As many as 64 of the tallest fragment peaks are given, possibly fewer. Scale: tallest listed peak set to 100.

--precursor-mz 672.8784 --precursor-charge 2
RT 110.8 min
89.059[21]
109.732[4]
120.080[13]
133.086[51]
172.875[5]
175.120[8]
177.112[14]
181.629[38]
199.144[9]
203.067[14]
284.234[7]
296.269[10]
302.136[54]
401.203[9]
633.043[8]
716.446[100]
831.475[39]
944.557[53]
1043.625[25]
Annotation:
  175.120 y1 +R
  716.446 y6
  831.475 y7 +D
  944.557 y8 +L
  1043.625 y9 +V
  203.067 b2 +SD
  302.136 b3 +V
  401.203 b4 +V
  199.144 int(VV)
  120.080 Imm-F
Putative IDs:
  SDVVLDPLLAFR 0.99
Mods: none
Formula: C62H101N15O18
Precursor mass error: -2.0 ppm
Cleavage: one end was not made by the enzyme
Order not shown by the fragments: S1-D2, P7-F11

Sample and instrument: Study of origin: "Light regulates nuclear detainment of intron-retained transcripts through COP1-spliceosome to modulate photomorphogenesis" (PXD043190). Species: Arabidopsis thaliana. Immunoprecipitation of tagged DCS proteins, on-bead Lys-C/trypsin digestion, StageTip cleanup; Easy-nLC 1200 with a 35 cm C18 column, 75 min gradient; Orbitrap Eclipse DDA with HCD fragmentation and ion-trap MS2. Conditions of this sample: genotype: DCS1 overexpression (YFP tag); treatment: immunoprecipitation bait DCS1 (YFP tag). The protease used was trypsin. Fragmentation mode: HCD.